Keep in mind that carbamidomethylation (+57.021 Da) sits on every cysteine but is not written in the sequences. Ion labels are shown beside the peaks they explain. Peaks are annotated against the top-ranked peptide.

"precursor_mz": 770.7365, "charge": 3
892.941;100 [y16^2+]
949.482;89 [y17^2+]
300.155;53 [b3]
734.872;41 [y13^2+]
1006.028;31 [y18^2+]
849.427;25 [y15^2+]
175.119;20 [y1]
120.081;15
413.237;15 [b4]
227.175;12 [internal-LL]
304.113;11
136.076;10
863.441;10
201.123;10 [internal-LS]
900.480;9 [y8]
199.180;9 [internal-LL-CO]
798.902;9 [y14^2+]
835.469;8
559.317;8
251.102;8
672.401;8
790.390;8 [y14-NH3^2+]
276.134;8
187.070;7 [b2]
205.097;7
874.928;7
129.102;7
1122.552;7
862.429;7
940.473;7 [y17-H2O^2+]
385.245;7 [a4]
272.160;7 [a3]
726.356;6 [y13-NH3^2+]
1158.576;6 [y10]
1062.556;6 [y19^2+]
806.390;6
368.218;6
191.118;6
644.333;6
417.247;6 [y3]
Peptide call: ADLLLSTQPGREEGSPLELER, 99%
Elemental formula: C98H164N28O36
Calculated monoisotopic mass: 2309.1863 Da
Intensity explained: 77%
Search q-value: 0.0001
Protein match: Amino acid transporter heavy chain SLC3A2 (SLC3A2, P08195)
Protein's organism: Homo sapiens
Precursor neutral mass: 2309.188 Da

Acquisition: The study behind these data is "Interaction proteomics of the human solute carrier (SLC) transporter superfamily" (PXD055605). Derived from Homo sapiens. Sample conditions: strain: HEK 293 Jump In T-REx; material: cells; genotype: overexpression of strep-HA-tagged SLC15A3; treatment: doxycycline induction; dose: 1 µg/mL doxycycline; time: 24 h induction; medium: high-glucose DMEM with 10% FBS; extract: StrepTactin affinity purification. Enzyme: trypsin. How were the spectra acquired? On Q Exactive, using HCD.